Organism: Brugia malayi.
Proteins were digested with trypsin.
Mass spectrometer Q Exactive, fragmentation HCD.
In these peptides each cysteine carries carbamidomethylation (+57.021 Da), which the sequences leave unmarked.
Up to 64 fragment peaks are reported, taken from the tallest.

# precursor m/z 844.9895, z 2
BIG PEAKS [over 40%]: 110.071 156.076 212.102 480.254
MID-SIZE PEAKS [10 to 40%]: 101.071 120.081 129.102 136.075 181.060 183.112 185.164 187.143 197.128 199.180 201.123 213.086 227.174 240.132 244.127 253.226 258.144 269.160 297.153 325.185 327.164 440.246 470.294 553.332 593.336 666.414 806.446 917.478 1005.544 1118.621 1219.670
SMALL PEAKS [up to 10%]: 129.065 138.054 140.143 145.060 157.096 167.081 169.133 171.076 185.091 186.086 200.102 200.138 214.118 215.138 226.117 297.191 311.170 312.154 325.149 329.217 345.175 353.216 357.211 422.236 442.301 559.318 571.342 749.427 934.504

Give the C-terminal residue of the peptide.
Residue: histidine (H).

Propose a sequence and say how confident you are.
LLSGVTIAQGGVLPNIH
Estimated probability: 99%

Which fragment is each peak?
101.07 -> Q immonium, 110.07 -> H immonium, 129.10 -> internal GV-CO, 145.06 -> internal SG, 156.08 -> y1, 157.10 -> internal GV, 183.11 -> internal LS-H2O, 186.09 -> internal QG, 187.14 -> internal TI-CO, 197.13 -> internal TI-H2O, 199.18 -> a2, 200.10 -> internal AQ, 201.12 -> internal LS, 212.10 -> internal PN, 214.12 -> internal GGV, 215.14 -> internal TI, 226.12 -> internal SGV-H2O, 227.17 -> b2, 240.13 -> internal LSG-H2O, 244.13 -> internal SGV, 258.14 -> internal LSG, 269.16 -> y2, 325.19 -> internal LPN, 345.18 -> internal SGVT, 353.22 -> b4-H2O, 357.21 -> internal LSGV, 442.30 -> a5, 470.29 -> b5, 480.25 -> y4, 553.33 -> b6-H2O, 571.34 -> b6, 593.34 -> y5, 666.41 -> b7-H2O, 749.43 -> y7, 806.45 -> y8, 917.48 -> y9-NH3, 934.50 -> y9, 1005.54 -> y10, 1118.62 -> y11, 1219.67 -> y12

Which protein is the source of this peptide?
Histone H2A (Bm2877, A0A0K0J7V9), residues 98 to 114.

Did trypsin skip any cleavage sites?
No missed sites.

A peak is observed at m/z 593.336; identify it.
m/z 593.336 is labelled y5, which refers to the last 5 residues (LPNIH), charge 1+.

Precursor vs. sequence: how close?
m/z (calc) = 844.9883; error = +1.4 ppm.